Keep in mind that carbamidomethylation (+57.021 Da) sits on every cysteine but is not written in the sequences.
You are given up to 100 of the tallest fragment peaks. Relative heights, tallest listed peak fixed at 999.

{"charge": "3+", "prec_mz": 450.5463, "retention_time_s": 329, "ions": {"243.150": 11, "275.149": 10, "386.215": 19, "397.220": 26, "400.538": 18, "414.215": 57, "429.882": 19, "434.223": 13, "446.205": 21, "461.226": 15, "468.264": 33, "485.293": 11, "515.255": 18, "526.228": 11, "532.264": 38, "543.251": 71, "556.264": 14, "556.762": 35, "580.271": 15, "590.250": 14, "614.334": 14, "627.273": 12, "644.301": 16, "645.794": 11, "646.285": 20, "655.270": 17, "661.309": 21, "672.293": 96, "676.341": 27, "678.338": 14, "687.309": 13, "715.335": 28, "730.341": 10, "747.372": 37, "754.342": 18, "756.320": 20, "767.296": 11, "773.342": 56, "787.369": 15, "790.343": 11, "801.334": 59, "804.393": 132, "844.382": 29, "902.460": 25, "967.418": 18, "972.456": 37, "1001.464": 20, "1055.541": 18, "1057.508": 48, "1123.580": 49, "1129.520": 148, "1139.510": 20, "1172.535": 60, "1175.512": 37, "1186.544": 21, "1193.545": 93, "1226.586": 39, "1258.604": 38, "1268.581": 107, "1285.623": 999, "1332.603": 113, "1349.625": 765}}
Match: RQEEEEAM[Oxidation]RR
Reliability: fairly high, 90%
Theoretical neutral mass: 1348.6154 Da
Intensity explained: 40%
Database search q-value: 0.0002
Neutral mass: 1348.617 Da
Order not fixed by the main ion series: R1-E3, A7-R9
Fragment ions: parent+ (1349.625), y9-CH4SO+ (1129.520), b5+ (672.293), b4+ (543.251), b6+ (801.334), b3+ (414.215), a6+ (773.342), y4-NH3+ (532.264), b9+ (1175.512), y5-NH3+ (661.309), y8-CH4SO+ (1001.464), a3+ (386.215), a4+ (515.255), b5-NH3+ (655.270), a5+ (644.301), y3-NH3+ (461.226), y5-CH4SO+ (614.334), y5+ (678.338), b4-NH3+ (526.228), y4-CH4SO+ (485.293), y6-NH3+ (790.343), y4-CH4SO++ (243.150), y4++ (275.149)

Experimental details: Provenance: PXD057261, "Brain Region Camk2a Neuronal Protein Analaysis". The sample was sourced from Mus musculus. Experimental condition: extract: BONCAT-labelled protein enrichment (DBCO beads). Protein cleavage by trypsin. Run on timsTOF Pro.